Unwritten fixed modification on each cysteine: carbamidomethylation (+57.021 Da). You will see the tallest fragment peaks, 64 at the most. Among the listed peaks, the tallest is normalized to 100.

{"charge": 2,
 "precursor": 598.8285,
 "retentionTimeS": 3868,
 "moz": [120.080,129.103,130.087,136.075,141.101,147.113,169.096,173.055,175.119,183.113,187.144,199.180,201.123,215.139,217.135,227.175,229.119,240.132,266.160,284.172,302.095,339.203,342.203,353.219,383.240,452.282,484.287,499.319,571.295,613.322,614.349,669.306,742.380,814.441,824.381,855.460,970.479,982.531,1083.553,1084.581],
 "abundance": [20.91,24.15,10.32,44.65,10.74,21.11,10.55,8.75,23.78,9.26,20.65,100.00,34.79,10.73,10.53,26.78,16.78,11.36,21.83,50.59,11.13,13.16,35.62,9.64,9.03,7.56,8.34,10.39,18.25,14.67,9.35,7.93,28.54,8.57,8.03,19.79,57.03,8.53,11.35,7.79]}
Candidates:
1) LLDIEETVHK (prob. 99%)
Mods: none
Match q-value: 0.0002
Measured neutral mass: 1195.642 Da
Residues whose order the peaks leave open: none
Ions assigned: 129.103 y1-H2O | 130.087 y1-NH3 | 147.113 y1 | 183.113 internal TV-H2O | 199.180 a2 | 201.123 internal TV | 227.175 b2 | 229.119 internal LD | 266.160 y2-H2O | 284.172 y2 | 342.203 b3 | 383.240 y3 | 484.287 y4 | 613.322 y5 | 742.380 y6 | 855.460 y7 | 970.479 y8 | 1083.553 y9

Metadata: Origin (species): Rattus norvegicus. Experimental condition: material: neonatal cardiomyocyte and sympathetic neuron co-culture cells; treatment: co-culture with sympathetic stellate neurons. Peptides were produced with trypsin as the protease. Acquisition instrument: Q Exactive.